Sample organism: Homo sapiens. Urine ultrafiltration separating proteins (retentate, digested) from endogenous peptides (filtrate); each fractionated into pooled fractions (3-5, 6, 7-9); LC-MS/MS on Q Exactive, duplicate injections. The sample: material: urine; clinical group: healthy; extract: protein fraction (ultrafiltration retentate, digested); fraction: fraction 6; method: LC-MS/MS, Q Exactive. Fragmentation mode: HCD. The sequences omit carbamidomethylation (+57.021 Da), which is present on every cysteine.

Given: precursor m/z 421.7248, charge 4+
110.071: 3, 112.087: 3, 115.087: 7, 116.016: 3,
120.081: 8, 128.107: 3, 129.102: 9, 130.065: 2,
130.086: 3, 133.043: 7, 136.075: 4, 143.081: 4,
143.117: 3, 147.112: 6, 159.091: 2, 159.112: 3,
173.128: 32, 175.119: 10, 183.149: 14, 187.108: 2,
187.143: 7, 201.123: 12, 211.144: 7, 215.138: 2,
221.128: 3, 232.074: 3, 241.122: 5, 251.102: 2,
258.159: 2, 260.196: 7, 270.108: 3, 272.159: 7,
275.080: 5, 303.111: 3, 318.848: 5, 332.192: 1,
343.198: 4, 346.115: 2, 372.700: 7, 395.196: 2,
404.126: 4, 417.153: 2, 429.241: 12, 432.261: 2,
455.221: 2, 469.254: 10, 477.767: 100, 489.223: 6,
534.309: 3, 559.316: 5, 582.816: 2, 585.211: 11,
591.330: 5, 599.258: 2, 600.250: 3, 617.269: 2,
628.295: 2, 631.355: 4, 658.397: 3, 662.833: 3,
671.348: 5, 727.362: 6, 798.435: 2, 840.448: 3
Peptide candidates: {"TVAACNLPIVRGPCR": "firm"}
Mods: only the fixed ones
Formula: C70H122N24O20S2
Monoisotopic mass: 1682.8709 Da
Protein match: Protein AMBP (AMBP, P02760)
Species: Homo sapiens
Neutral mass: 1682.870 Da
What each peak is: 175.119 y(1); 489.223 y(4); 372.700 y(6)++; 429.241 y(7)++; 477.767 y(8)++; 318.848 y(8)+++; 534.309 y(9)++; 591.330 y(10)++; 671.348 y(11)++; 201.123 b(2); 272.159 b(3); 343.198 b(4); 617.269 b(6); 628.295 y(5)-NH3; 727.362 y(6)-NH3; 840.448 y(7)-NH3; 469.254 y(8)-NH3++; 582.816 y(10)-NH3++; 662.833 y(11)-NH3++; 599.258 b(6)-H2O; 173.128 a(2); 115.087 int. AA-CO; 143.081 int. AA; 183.149 int. LP-CO; 211.144 int. LP; 232.074 int. AC; 275.080 int. CN; 303.111 int. AAC; 346.115 int. ACN; 417.153 int. AACN; 112.087 imm R-NH3; 133.043 imm C(cam)